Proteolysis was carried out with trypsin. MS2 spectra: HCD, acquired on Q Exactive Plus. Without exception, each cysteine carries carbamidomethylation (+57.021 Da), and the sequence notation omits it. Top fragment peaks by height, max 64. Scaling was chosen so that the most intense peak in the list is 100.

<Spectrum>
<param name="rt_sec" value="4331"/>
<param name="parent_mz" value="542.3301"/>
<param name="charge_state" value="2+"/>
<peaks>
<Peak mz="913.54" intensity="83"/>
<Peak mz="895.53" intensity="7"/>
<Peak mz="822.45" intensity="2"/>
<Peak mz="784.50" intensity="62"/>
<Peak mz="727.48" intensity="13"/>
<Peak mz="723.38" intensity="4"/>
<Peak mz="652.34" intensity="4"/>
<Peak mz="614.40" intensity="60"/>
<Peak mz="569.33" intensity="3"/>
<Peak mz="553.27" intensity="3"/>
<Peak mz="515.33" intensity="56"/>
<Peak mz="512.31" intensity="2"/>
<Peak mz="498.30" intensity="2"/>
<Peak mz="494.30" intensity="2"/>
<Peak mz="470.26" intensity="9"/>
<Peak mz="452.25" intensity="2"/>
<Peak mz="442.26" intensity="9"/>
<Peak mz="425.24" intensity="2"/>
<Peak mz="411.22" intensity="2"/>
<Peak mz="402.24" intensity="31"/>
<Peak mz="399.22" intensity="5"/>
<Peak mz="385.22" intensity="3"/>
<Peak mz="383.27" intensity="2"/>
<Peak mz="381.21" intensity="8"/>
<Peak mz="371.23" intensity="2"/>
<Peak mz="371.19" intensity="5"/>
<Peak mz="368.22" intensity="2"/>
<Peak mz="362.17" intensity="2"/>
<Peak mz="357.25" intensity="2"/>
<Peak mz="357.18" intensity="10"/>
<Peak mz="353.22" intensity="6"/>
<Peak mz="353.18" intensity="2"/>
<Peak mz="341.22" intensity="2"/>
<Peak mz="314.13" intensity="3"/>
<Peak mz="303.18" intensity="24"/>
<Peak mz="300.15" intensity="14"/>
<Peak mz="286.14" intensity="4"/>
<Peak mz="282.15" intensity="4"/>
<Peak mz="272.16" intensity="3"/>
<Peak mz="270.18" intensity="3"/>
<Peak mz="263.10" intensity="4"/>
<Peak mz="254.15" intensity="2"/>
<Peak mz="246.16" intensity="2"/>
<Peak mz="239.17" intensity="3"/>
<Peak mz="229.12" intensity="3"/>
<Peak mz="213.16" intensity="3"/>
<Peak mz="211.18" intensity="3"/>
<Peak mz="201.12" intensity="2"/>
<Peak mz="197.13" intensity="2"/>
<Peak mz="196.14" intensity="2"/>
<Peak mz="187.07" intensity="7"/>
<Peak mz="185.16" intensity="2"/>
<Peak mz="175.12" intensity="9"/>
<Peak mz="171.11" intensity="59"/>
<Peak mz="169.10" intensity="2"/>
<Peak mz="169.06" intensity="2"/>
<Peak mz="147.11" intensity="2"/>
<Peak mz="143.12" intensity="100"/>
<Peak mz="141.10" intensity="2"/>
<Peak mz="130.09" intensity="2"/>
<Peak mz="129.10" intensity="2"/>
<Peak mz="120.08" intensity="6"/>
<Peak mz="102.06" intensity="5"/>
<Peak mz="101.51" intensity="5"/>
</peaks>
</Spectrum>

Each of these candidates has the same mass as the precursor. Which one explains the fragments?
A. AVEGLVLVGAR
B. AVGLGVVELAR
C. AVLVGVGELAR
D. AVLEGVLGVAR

AVEGLVLVGAR, option A. Counting the matched b and y ions gives 14 for A, 5 for B, 5 for C and 9 for D.

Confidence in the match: 99%
Ions assigned: y1 (175.12); y2 (246.16); y3 (303.18); y4 (402.24); y5 (515.33); y6 (614.40); y7 (727.48); y8 (784.50); y9 (913.54); b2 (171.11); b3 (300.15); b4 (357.18); b5 (470.26); b6 (569.33); y4-NH3 (385.22); y5-NH3 (498.30); y9-H2O (895.53); b3-H2O (282.15); b5-H2O (452.25); a2 (143.12); a3 (272.16); a5 (442.26); internal-EG-H2O (169.06); internal-LV-CO (185.16); internal-EG (187.07); internal-VE-CO (201.12); internal-LV (213.16); internal-VE (229.12); internal-GLV (270.18); internal-LVGA (341.22); internal-GLVL (383.27); internal-VEGL (399.22); E immonium (102.06)